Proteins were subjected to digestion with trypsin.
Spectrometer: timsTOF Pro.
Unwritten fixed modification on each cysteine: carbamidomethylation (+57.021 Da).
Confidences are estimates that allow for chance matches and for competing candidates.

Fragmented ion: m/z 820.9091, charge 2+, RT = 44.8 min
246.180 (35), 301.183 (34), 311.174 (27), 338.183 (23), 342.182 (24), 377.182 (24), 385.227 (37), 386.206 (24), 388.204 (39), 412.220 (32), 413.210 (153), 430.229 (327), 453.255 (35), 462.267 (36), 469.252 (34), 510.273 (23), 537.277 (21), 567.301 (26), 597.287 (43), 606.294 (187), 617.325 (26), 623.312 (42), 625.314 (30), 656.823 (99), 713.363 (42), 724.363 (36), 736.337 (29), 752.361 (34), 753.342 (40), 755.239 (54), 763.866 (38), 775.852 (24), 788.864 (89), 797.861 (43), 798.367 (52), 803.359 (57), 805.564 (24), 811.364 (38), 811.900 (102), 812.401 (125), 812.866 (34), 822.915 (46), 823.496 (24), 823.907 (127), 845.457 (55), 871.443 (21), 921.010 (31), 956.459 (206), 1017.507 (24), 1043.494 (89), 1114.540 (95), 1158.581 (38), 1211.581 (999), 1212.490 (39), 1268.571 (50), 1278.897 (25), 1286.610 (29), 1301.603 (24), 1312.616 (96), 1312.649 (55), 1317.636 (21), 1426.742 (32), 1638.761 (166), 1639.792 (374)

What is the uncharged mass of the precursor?
Mass (neutral) 1639.804 Da, computed as (m/z − 1.00728) × 2.

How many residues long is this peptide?
Length: 15 residues.

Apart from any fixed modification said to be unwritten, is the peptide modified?
No, there is none to report.

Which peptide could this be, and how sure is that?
{"NTLTPASGFQSAQYR": "99%"}

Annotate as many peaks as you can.
mz,ion
1211.58,y11
430.23,b4
956.46,y8
606.29,y11++
413.21,b4-NH3
812.40,parent-NH3++
811.90,parent-H2O++
656.82,y12++
1312.62,y12
1114.54,y10
1043.49,y9
597.29,y11-H2O++
713.36,y13++
724.36,b8-H2O
301.18,a3
752.36,y6
412.22,b4-H2O
1286.61,b13-NH3
311.17,b3-H2O
1017.51,b10
338.18,y2
537.28,y4
871.44,b9-H2O

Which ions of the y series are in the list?
y2, y4, y6, y8, y9, y10, y11, y12 and y13.

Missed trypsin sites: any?
Zero missed sites.